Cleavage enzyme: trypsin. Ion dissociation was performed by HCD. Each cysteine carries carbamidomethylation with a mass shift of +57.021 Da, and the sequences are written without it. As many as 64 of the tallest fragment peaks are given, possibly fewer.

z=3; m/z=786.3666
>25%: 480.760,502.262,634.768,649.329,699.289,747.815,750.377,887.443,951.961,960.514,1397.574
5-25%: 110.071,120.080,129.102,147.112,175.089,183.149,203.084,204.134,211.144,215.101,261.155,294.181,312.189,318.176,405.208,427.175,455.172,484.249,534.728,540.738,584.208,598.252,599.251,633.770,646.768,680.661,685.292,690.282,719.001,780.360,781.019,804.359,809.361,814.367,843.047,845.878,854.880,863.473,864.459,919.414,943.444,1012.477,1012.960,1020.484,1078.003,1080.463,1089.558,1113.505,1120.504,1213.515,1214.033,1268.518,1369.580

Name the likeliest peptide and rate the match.
  MADHEGARAEEAEPITFPSGGGK - confident, 99%

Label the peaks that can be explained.
y_1 at 147.11, y_2 at 204.13, y_3 at 261.16, y_4 at 318.18, y_5 at 405.21, y_6 at 502.26, y_7 at 649.33, y_8 at 750.38, y_10 at 960.51, y_10^2 at 480.76, y_11 at 1089.56, y_18^2 at 887.44, y_19^2 at 951.96, y_20^2 at 1020.48, y_20^3 at 680.66, y_21^2 at 1078.00, y_21^3 at 719.00, b_2 at 203.08, b_4 at 455.17, b_5 at 584.21, b_10^2 at 534.73, b_11^2 at 599.25, b_12 at 1268.52, b_12^2 at 634.77, b_13 at 1397.57, b_13^2 at 699.29, b_14^2 at 747.82, b_15^2 at 804.36, b_16^2 at 854.88, y_1-18 at 129.10, y_6-18 at 484.25, y_19-17^2 at 943.44, b_13-18^2 at 690.28, b_16-18^2 at 845.88, b_17-18^2 at 919.41, a_2 at 175.09, a_4 at 427.18, a_13 at 1369.58, p-18^3 at 780.36, internal-PI-28 at 183.15, internal-PI at 211.14, internal-PIT-18 at 294.18, internal-PIT at 312.19, imm. H at 110.07, imm. F at 120.08